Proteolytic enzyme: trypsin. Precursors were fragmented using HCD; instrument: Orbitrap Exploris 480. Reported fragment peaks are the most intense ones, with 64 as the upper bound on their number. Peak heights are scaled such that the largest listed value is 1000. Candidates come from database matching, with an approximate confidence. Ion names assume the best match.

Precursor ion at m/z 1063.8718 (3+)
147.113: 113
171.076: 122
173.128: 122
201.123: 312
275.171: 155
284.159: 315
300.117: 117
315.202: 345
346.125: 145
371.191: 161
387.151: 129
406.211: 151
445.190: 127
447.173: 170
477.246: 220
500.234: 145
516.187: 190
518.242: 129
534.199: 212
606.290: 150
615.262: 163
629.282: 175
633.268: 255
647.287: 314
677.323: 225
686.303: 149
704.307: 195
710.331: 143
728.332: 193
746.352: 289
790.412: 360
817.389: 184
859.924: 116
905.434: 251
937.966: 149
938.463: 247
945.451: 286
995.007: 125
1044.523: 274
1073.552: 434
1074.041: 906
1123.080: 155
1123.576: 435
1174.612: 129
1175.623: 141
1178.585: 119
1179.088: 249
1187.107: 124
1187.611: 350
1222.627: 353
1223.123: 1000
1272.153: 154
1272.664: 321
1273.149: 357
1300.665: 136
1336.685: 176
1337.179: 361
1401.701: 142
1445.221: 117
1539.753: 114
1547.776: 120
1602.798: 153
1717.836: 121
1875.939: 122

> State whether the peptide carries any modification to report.
No, none.

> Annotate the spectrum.
147.113 -> y1, 275.171 -> y2, 406.211 -> y3, 477.246 -> y4, 606.290 -> y5, 677.323 -> y6, 790.412 -> y7, 905.434 -> y8, 1174.612 -> y11, 1602.798 -> y15, 937.966 -> y18^2, 1073.552 -> y21^2, 1123.080 -> y22^2, 1187.107 -> y23^2, 1222.627 -> y24^2, 1272.153 -> y25^2, 1336.685 -> y26^2, 201.123 -> b2, 518.242 -> b5, 647.287 -> b6, 746.352 -> b7, 817.389 -> b8, 945.451 -> b9, 1044.523 -> b10, 1178.585 -> y23-NH3^2, 284.159 -> b3-H2O, 371.191 -> b4-H2O, 500.234 -> b5-H2O, 629.282 -> b6-H2O, 728.332 -> b7-H2O, 173.128 -> a2, 346.125 -> internal SEE, 445.190 -> internal SEEV, 447.173 -> internal TSEE, 938.463 -> y18^2 iso1, 1175.623 -> y11 iso1, 1179.088 -> y23-NH3^2 iso1, 1223.123 -> y24^2 iso1, 1272.664 -> y25^2 iso1, 1337.179 -> y26^2 iso1

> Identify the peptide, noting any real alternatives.
ISTSEEVAQVGTISANGDKQVGLDIAEAMQK
Assignment confidence: 99%

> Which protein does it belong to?
Chaperonin GroEL 1 (groEL1, Q1MKX4, Rhizobium johnstonii), residues 138 to 168; it is shared, with other genes numbering 1.

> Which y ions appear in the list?
y1, y2, y3, y4, y5, y6, y7, y8, y11, y15, y18, y21, y22, y23, y24, y25 and y26.

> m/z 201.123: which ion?
m/z 201.123 corresponds to b2, i.e. the first 2 residues (IS), charge 1+.